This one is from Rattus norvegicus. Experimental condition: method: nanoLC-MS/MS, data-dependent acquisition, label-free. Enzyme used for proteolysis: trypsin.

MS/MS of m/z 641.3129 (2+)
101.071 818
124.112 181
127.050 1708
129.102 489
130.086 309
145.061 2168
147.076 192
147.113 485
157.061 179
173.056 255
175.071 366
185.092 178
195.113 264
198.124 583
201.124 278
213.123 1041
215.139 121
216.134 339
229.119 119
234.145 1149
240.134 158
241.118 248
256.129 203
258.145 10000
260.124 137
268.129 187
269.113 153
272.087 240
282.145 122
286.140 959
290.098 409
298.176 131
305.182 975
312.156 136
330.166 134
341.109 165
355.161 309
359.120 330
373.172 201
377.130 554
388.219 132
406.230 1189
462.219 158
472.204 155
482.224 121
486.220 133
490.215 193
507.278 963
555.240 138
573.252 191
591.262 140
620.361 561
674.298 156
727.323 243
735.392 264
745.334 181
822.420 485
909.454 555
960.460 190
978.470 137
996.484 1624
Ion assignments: 147.113 (y1), 234.145 (y2), 305.182 (y3), 406.230 (y4), 507.278 (y5), 620.361 (y6), 735.392 (y7), 822.420 (y8), 909.454 (y9), 996.484 (y10), 173.056 (b1), 286.140 (b2), 373.172 (b3), 129.102 (y1-H2O), 130.086 (y1-NH3), 216.134 (y2-H2O), 388.219 (y4-H2O), 978.470 (y10-H2O), 268.129 (b2-H2O), 355.161 (b3-H2O), 145.061 (a1), 258.145 (a2), 147.076 (int SS-CO), 157.061 (int SS-H2O), 175.071 (int SS), 201.124 (int LS), 215.139 (int LT), 229.119 (int DL), 260.124 (int TAS), 272.087 (int SSD-H2O), 290.098 (int SSD), 312.156 (int DLT-H2O), 330.166 (int DLT), 377.130 (int SSSD)
Leading candidate: (cam)-DLSSSDLTTASK
How sure: 75%
Could also be: D(cam)LSSSDLTTASK 15%